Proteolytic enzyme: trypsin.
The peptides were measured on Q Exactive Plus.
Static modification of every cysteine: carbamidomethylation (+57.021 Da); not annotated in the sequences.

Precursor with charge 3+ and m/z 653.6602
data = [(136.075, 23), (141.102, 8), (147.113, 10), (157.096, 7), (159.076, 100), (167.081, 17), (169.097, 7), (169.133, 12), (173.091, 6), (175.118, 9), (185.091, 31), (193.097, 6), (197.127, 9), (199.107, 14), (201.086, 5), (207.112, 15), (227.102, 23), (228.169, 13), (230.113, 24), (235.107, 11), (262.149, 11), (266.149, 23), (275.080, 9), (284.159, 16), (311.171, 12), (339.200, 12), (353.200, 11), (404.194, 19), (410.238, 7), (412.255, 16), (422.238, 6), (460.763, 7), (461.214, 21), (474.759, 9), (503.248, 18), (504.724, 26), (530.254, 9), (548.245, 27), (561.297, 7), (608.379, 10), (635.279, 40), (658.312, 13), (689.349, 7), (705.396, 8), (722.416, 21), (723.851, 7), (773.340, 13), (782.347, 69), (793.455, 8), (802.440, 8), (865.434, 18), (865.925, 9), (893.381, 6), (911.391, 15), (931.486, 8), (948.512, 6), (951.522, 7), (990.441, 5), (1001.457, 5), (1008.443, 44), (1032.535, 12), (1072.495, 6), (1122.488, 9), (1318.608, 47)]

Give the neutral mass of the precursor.
That works out to 1957.959 Da: (m/z − 1.00728) × 3.

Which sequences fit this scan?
{"SAAPSVKPVNPEFSSGPCK": "near certain"}

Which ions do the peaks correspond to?
147.113 = y1, 404.194 = y3, 461.214 = y4, 548.245 = y5, 635.279 = y6, 782.347 = y7, 911.391 = y8, 1008.443 = y9, 504.724 = y9²⁺, 1122.488 = y10, 1318.608 = y12, 723.851 = y13²⁺, 865.434 = y16²⁺, 159.076 = b2, 230.113 = b3, 951.522 = b10, 893.381 = y8-H2O, 990.441 = y9-H2O, 410.238 = b9-H2O²⁺, 141.102 = int(AP-CO), 157.096 = int(PS-CO), 167.081 = int(PS-H2O), 169.097 = int(AP), 169.133 = int(PV-CO), 185.091 = int(PS), 197.127 = int(PV), 199.107 = int(PE-CO), 207.112 = int(FS-CO), 227.102 = int(PE), 228.169 = int(VK), 235.107 = int(FS), 266.149 = int(PSV-H2O), 284.159 = int(PSV), 311.171 = int(PVN), 412.255 = int(PSVK), 608.379 = int(PSVKPV)

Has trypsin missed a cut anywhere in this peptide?
Missed cleavages: none.

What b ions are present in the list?
b2, b3 and b10.

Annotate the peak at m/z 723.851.
Peak at m/z 723.851, assigned y13²⁺: the last 13 residues (KPVNPEFSSGPCK), charge 2+.